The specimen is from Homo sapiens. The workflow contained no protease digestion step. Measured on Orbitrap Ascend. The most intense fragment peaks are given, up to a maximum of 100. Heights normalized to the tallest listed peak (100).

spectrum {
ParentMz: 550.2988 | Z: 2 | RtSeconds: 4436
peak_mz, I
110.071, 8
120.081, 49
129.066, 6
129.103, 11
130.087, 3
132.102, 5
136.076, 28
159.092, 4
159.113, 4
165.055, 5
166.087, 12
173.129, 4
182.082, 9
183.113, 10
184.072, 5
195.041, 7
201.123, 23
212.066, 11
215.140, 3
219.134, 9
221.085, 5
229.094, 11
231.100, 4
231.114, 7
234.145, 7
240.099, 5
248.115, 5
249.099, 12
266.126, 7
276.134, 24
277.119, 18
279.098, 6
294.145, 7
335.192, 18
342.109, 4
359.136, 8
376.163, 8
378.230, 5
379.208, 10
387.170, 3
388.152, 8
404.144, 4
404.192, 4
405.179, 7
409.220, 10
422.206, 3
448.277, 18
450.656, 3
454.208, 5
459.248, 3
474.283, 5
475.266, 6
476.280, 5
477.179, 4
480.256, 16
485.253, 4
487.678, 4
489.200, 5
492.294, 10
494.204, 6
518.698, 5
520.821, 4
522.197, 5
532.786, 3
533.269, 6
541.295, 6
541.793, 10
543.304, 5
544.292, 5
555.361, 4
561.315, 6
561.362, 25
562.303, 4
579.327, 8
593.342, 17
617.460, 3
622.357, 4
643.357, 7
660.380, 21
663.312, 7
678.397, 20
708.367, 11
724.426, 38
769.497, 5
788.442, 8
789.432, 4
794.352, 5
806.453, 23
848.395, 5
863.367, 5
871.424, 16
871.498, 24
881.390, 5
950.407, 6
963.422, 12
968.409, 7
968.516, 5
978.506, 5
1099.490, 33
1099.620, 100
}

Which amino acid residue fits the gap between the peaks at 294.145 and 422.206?
A residue mass of 128.059, that of glutamine (Q), matches the observed gap of 128.061.

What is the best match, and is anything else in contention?
1. QHILSVQQF | near certain

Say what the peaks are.
- 120.081: imm(F)
- 276.134: y2-H2O+
- 806.453: b7+
- 660.380: b6-H2O+
- 678.397: b6+
- 277.119: y2-NH3+
- 166.087: y1+
- 249.099: b2-NH3+
- 492.294: b4+
- 541.793: precursor-NH3++
- 379.208: b3+
- 579.327: b5+
- 788.442: b7-H2O+
- 110.071: imm(H)
- 405.179: y3-NH3+
- 294.145: y2+
- 266.126: b2+
- 475.266: b4-NH3+
- 541.295: precursor-H2O++
- 561.315: b5-H2O+
- 474.283: b4-H2O+
- 248.115: b2-H2O+
- 789.432: b7-NH3+
- 562.303: b5-NH3+
- 404.192: y3-H2O+
- 459.248: b8-NH3++
- 422.206: y3+
Probably co-isolated: EVYDIAFSR/2 at m/z 550.28, with y3+ 409.220, y4+ 480.256, y5+ 593.342, y6+ 708.367